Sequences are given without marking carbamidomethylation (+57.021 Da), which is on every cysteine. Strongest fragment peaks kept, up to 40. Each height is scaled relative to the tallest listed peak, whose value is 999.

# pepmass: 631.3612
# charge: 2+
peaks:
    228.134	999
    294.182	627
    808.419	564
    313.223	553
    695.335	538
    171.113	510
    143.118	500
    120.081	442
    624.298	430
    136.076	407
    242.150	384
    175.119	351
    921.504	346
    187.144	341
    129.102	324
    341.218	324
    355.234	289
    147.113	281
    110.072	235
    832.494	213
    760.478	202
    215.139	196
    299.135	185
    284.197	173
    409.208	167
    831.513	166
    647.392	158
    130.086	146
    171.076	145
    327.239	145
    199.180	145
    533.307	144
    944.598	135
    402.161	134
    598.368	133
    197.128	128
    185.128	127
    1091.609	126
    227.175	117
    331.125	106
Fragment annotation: 120.081 [Imm-F], 129.102 [y(1)-H2O], 130.086 [y(1)-NH3], 143.118 [a(2)], 147.113 [y(1)], 171.113 [b(2)], 185.128 [int LA], 199.180 [int LI-CO], 227.175 [int LI], 228.134 [b(3)], 242.150 [int AGL], 284.197 [int GLI], 294.182 [y(2)], 313.223 [a(4)], 331.125 [int GSAD], 341.218 [b(4)], 355.234 [int AGLI], 409.208 [y(3)], 624.298 [y(6)], 695.335 [y(7)], 808.419 [y(8)], 921.504 [y(9)], 1091.609 [y(11)]
Putative IDs: {"VAGLILAGSADFK": "firm, 99%"}
Formula: C58H96N14O17 | Theoretical neutral mass: 1260.7078 Da | Mass error: +0.0 ppm | Share of listed intensity explained: 71% | Backbone bonds with an ion: 9 of 12 | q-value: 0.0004 | Neutral mass: 1260.708 Da | Stretches of unproven order: V1-A2, G8-A10

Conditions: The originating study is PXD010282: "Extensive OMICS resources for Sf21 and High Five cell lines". Organisms in this study: Spodoptera frugiperda and Trichoplusia ni. Sample details: strain: Sf21; material: cells; extract: tryptic peptides, high pH reversed-phase prefractionated; method: MaxQuant Andromeda peak list, HCD FTMS. The digestion used trypsin. Fragments with a clear isotope pattern were recalculated as singly charged ions.